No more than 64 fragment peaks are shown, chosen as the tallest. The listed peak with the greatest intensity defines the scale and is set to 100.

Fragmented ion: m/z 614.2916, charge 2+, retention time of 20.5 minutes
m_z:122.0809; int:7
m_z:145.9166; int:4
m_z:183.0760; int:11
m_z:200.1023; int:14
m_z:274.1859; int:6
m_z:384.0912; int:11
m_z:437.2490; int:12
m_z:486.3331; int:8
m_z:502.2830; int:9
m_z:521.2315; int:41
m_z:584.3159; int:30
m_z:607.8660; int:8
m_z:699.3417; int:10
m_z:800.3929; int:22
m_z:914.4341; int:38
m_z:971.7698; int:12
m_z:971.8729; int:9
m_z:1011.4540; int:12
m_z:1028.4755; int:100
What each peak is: 274.1859 [y2]; 437.2490 [y3]; 584.3159 [y4]; 699.3417 [y5]; 800.3929 [y6]; 914.4341 [y7]; 1028.4755 [y8]; 200.1023 [b2]; 1011.4540 [y8-NH3]; 183.0760 [b2-NH3]
Peptide call: AQNNTDFYVR [0.99]
Molecular formula: C53H78N16O18
Theoretical neutral mass: 1226.5680 Da
Cleavages seen: 7 of 9
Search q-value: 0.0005
Observed mass: 1226.569 Da
Order not shown by the fragments: A1-Q2, V9-R10

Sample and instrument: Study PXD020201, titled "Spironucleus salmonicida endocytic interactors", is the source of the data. Sample species: Spironucleus salmonicida. The sample: extract: native anti-HA co-immunoprecipitation eluate. Protein digestion was performed with trypsin. What were the spectra measured on? Orbitrap Fusion Lumos.